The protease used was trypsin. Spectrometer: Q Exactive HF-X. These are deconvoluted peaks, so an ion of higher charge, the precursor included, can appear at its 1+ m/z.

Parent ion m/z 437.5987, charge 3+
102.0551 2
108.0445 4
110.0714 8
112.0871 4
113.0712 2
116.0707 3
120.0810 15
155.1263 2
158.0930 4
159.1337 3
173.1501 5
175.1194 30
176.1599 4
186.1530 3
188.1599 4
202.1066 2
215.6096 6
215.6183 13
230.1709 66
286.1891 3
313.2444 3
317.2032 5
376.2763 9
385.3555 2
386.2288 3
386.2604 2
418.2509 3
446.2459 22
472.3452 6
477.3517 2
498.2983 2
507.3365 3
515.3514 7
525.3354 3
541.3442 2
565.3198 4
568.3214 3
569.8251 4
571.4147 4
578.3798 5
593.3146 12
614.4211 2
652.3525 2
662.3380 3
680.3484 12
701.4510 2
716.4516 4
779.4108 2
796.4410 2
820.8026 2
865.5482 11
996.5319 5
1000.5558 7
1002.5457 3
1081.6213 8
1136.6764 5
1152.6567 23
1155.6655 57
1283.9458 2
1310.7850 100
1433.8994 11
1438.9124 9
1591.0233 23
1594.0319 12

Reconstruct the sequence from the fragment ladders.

The precursor, m/z 437.5987 with charge state 3+, has neutral mass 1309.774 Da.

From a start of one proton (1.007), the b ions read from the N-terminal end:
b1 317.2032: +316.1959 = S with the terminal +229.16
b2 446.2459: +129.0427 = E
b3 593.3146: +147.0687 = F
b4 680.3484: +87.0338 = S
b5 779.4108: +99.0624 = V
b6 1136.6764: +357.2656 = K(+229.16)
MH+ minus water minus the last b ion: 156.09 = R

(+229.16)-SEFSVK(+229.16)R, calculated mass 1309.776 Da, is the peptide that was matched.

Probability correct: 0.99
Explained peaks:
* 102.0551 = E immonium
* 112.0871 = R-NH3 immonium
* 120.0810 = F immonium
* 158.0930 = y1-NH3
* 175.1194 = y1
* 230.1709 = whole tag
* 317.2032 = b1
* 418.2509 = a2
* 446.2459 = b2
* 515.3514 = y2-NH3
* 565.3198 = a3
* 593.3146 = b3
* 614.4211 = y3-NH3
* 652.3525 = a4
* 662.3380 = b4-H2O
* 680.3484 = b4
* 701.4510 = y4-NH3
* 779.4108 = b5
* 865.5482 = y5
* 1136.6764 = b6
* 1310.7850 = precursor